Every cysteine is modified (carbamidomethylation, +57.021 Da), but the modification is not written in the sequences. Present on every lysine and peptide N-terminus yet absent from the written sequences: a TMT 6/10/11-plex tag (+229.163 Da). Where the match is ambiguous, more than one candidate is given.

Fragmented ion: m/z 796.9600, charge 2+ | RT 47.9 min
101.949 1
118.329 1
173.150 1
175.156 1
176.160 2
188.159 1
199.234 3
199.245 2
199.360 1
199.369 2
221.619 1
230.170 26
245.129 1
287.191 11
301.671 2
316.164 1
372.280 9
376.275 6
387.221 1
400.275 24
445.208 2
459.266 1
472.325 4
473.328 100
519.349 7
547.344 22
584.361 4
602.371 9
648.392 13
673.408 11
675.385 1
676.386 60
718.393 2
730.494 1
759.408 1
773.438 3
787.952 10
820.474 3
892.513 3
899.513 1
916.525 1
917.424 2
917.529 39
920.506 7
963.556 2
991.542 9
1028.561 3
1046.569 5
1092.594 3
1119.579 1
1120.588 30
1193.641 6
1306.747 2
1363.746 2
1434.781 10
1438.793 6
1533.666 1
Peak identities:
376.28 → y1+ +K
473.33 → y2+ +P
602.37 → y3+ +E
673.41 → y4+ +A
820.47 → y5+ +F
917.53 → y6+ +P
459.27 → y6++
1046.57 → y7+ +E
1193.64 → y8+ +F
287.19 → b1+ +G
400.28 → b2+ +L
547.34 → b3+ +F
676.39 → b4+ +E
773.44 → b5+ +P
920.51 → b6+ +F
991.54 → b7+ +A
1120.59 → b8+ +E
584.36 → y3-H2O+
899.51 → y6-H2O+
1028.56 → y7-H2O+
372.28 → a2+
519.35 → a3+
648.39 → a4+
892.51 → a6+
963.56 → a7+
1092.59 → a8+
787.95 → precursor-H2O++
245.13 → PF internal
316.16 → PFA internal
445.21 → EPFA internal
230.17 → intact tag
Assignment: GLFEPFAEPK - firm, 99%
Modifications: only the fixed ones
Formula: C71[13C]8H119N13[15N]2O19
Monoisotopic mass: 1591.9016 Da
Explained intensity: 89%
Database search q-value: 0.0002
Protein's organism: Oceanidesulfovibrio marinus
Observed mass: 1591.905 Da

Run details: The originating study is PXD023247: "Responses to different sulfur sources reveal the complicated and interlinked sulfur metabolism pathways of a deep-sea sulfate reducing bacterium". The sample material stems from Oceanidesulfovibrio marinus. A sulfate-reducing bacterium isolated from deep-sea cold seep sediment was grown in sulfate-reducing medium with different added sulfur sources (sulfate, thiosulfate, sulfite, sulfide) or incubated in situ at a cold seep versus the laboratory, and its proteome was compared by TMT-labelled quantitative proteomics. The runs are high-pH reverse-phase fractions of a pooled TMT-labelled peptide mixture. The protease used was trypsin. The peptide ions were fragmented by HCD; the mass spectrometer was Q Exactive Plus.